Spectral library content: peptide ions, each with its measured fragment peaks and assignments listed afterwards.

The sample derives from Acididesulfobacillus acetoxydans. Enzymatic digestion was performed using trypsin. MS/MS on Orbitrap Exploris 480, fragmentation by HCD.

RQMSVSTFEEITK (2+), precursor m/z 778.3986
{102.055, 2} [imm. E] | {104.053, 10} [imm. M] | {120.081, 4} [imm. F] | {125.302, 3} | {129.103, 62} [y1-H2O] | {130.087, 4} [y1-NH3] | {143.119, 6} | {147.114, 9} [y1] | {171.114, 13} | {215.122, 2}
{218.151, 6} | {248.162, 9} [y2] | {257.133, 4} | {260.144, 35} | {302.155, 4} | {317.220, 3} | {361.246, 3} [y3] | {418.268, 4} | {484.242, 3} | {490.290, 2} [y4]
{513.788, 2} | {531.356, 4} | {533.754, 3} [b9^2] | {564.340, 11} | {579.308, 3} | {597.323, 4} | {602.302, 3} [b5] | {611.857, 4} | {620.858, 3} | {628.388, 17}
{693.907, 5} | {705.344, 3} [b12^2] | {710.412, 4} | {755.414, 2} | {760.364, 2} | {761.407, 2} | {769.388, 5} [p-H2O^2] | {769.883, 7} [p-NH3^2] | {772.378, 2} [b7-H2O] | {790.387, 4} [b7]
{793.452, 4} | {802.505, 6} | {811.456, 3} | {892.522, 6} | {910.526, 2} | {913.495, 5} | {931.549, 5} | {937.470, 4} [b8] | {1026.574, 5} | {1030.620, 4}
{1066.514, 5} [b9] | {1109.666, 4} | {1127.674, 100} | {1167.560, 2} [a10] | {1195.548, 16} [b10] | {1196.537, 6} | {1222.684, 3} | {1240.692, 3} | {1255.765, 6} | {1280.630, 3} [a11]
{1308.646, 6} [b11] | {1309.631, 5} | {1386.808, 4} | {1409.676, 2} [b12]
Reliability: 99%

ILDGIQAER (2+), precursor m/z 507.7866
{101.072, 7} [imm. Q] | {102.056, 5} [imm. E] | {104.054, 5} | {110.072, 7} | {120.082, 10} | {129.103, 42} | {130.087, 7} | {143.120, 5} | {147.114, 7} | {171.115, 9}
{175.120, 17} [y1] | {187.145, 6} | {199.182, 44} [a2] | {201.125, 5} | {226.158, 6} | {227.177, 13} [b2] | {233.167, 8} | {240.137, 8} | {270.183, 9} | {288.205, 12}
{336.159, 5} | {336.671, 5} | {337.173, 7} | {362.653, 10} | {378.705, 17} | {379.212, 11} | {384.667, 16} | {398.189, 20} | {420.203, 46} | {421.693, 6}
{434.201, 7} | {443.207, 16} | {462.712, 9} | {467.704, 6} | {468.195, 5} | {473.285, 6} | {476.219, 7} | {476.711, 16} | {477.781, 4} | {480.709, 4}
{484.725, 25} | {485.223, 36} | {489.719, 7} | {498.232, 9} | {498.721, 30} | {503.263, 15} [y4] | {531.280, 6} | {571.324, 10} | {588.313, 9} | {630.351, 5}
{656.342, 6} [y6-NH3] | {659.358, 10} | {672.337, 15} | {673.354, 53} | {693.394, 5} [b7-H2O] | {701.415, 7} | {718.374, 5} | {743.371, 5} | {744.381, 10} | {756.407, 19}
{771.363, 13} [y7-NH3] | {788.394, 100} [y7] | {900.462, 7} | {901.478, 35} [y8]
Reliability: 99%